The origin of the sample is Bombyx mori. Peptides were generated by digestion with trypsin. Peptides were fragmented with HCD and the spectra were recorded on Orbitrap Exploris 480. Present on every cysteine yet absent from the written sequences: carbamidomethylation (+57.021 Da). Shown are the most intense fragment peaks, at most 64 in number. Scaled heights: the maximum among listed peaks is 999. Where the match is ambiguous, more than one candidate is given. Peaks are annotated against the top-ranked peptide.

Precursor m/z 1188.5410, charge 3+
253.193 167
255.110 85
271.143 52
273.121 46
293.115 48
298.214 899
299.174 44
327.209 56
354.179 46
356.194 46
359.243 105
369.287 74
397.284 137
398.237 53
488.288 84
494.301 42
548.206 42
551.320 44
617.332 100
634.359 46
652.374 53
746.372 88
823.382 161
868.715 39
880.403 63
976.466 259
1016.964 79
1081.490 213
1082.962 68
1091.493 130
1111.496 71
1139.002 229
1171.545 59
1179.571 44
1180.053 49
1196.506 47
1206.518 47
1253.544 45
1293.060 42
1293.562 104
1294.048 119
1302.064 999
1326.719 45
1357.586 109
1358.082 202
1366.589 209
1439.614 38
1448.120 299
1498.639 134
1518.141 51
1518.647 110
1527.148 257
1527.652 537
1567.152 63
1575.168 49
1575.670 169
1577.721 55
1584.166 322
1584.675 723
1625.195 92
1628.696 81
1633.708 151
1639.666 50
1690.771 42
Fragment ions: 359.243 [y3] | 488.288 [y4] | 617.332 [y5] | 746.372 [y6] | 976.466 [y8] | 1091.493 [y9] | 1206.518 [y10] | 823.382 [y13++] | 880.403 [y14++] | 1016.964 [y16++] | 1081.490 [y17++] | 1139.002 [y18++] | 1196.506 [y19++] | 1253.544 [y20++] | 1302.064 [y21++] | 1366.589 [y22++] | 1448.120 [y23++] | 1498.639 [y24++] | 1527.148 [y25++] | 1584.166 [y26++] | 1633.708 [y27++] | 298.214 [b3] | 397.284 [b4] | 1293.060 [y21-H2O++] | 1293.562 [y21-NH3++] | 1357.586 [y22-H2O++] | 1358.082 [y22-NH3++] | 1439.614 [y23-NH3++] | 1518.141 [y25-H2O++] | 1518.647 [y25-NH3++] | 1575.168 [y26-H2O++] | 1575.670 [y26-NH3++] | 1625.195 [y27-NH3++] | 494.301 [b5-NH3] | 551.320 [b6-NH3] | 652.374 [b7-NH3] | 369.287 [a4] | 255.110 [internal NGT-H2O] | 271.143 [internal VNG] | 273.121 [internal NGT] | 293.115 [internal YE] | 1527.652 [y25++ 13C] | 1584.675 [y26++ 13C]
Interpretation: ALIVNGTYEPNDDECLNPWRDDTEEEELAR (prob. 0.99)
Explained intensity: 86%; Cleavages seen: 21 of 29; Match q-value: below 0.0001; From protein: Nucleosome assembly protein (692892, A0A8R2DN66); Residues: 170-199; Precursor neutral mass: 3562.601 Da; Stretches of unproven order: A1-I3, C15-L16, P18-R20, T23-E24, L28-R30